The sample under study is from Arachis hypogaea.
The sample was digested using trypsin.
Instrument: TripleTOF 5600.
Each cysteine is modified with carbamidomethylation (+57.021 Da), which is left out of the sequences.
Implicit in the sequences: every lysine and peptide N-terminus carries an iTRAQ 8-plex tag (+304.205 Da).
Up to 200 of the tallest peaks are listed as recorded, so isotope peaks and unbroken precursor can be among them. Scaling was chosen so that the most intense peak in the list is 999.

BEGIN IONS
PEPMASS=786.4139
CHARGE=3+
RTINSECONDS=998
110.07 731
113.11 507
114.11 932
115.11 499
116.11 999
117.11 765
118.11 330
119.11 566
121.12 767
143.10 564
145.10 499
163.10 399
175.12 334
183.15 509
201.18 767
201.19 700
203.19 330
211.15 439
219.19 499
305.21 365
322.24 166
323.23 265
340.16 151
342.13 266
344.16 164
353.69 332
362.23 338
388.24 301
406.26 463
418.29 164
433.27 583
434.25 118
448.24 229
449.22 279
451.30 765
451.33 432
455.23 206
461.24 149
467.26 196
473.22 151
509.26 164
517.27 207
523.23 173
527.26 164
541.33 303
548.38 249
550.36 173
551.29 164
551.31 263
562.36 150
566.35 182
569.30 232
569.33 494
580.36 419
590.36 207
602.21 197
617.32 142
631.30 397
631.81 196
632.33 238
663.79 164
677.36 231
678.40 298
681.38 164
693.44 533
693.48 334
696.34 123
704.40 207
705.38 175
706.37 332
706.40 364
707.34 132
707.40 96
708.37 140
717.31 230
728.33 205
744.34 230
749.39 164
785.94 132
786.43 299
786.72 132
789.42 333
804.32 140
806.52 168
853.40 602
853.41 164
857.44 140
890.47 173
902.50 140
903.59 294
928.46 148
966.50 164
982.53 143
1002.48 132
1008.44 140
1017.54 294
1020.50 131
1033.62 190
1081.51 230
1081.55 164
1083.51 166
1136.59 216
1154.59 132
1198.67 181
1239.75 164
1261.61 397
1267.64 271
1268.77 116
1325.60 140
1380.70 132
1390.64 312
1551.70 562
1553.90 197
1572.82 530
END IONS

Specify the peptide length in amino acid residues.
Its length is 14 residues.

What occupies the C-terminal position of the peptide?
Lysine [K].

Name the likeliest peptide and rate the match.
TYHM(+15.99)IDEDEPILEK (strong)

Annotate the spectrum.
110.07 = imm(H), 113.11 = reporter ion, 114.11 = reporter ion, 115.11 = reporter ion, 116.11 = reporter ion, 117.11 = reporter ion, 118.11 = reporter ion, 119.11 = reporter ion, 121.12 = reporter ion, 305.21 = intact tag, 342.13 = int DEP, 353.69 = b_3++, 406.26 = b_1, 541.33 = a_2, 551.31 = b_2-H2O, 569.33 = b_2, 580.36 = y_2, 693.44 = y_3, 706.37 = b_3, 789.42 = b_4-CH4SO, 806.52 = y_4, 853.41 = b_4, 903.59 = y_5, 966.50 = b_5, 1081.51 = b_6, 1325.60 = b_8, 1551.70 = b_10

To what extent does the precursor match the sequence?
Theory gives m/z 786.4100; the error is then +5.0 ppm.

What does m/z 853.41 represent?
The peak at m/z 853.41 is assigned to b_4, which represents the first 4 residues (TYHM), charge 1+.